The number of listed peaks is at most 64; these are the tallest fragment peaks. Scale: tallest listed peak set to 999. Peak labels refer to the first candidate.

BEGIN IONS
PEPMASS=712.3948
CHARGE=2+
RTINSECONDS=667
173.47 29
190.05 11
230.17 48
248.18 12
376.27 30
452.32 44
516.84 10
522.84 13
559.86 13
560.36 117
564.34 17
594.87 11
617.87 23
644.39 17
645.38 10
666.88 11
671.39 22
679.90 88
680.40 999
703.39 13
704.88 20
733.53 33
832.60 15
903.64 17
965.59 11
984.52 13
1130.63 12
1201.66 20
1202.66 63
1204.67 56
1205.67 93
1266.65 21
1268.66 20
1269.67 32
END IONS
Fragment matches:
y1 +K[TMT6plex] 376.27
y2 +K[TMT6plex] 733.53
y3 +V 832.60
y4 +A 903.64
y4^2+ 452.32
y5^2+ +E 516.84
y6^2+ +S 560.36
y7^2+ +D 617.87
b1 +[Acetyl]-M[Oxidation] 190.05
b7-CH4SO 984.52
p-CH4SO^2+ 680.40
p-H2O^2+ 703.39
whole tag 230.17
Match: [Acetyl]-M[Oxidation]DSEAVK[TMT6plex]K[TMT6plex]
Probability correct: 99%
Competing matches: none
Elemental formula: C55[13C]8H108N12[15N]2O20S; Theoretical neutral mass: 1422.7794 Da; Bonds covered: 7 of 7; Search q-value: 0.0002; Order not fixed by the main ion series: none

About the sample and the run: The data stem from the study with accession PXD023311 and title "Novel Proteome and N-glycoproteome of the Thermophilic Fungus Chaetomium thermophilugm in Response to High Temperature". The sample under study is from Thermochaetoides thermophila. Sample details: strain: CGMCC 3.17990; material: mycelium; medium: CCM medium; time: 3 days growth; temperature: 30, 50 and 55 °C mixed in one TMT set; fraction: 9. The protease used was trypsin. Which instrument and fragmentation? Q Exactive Plus and HCD.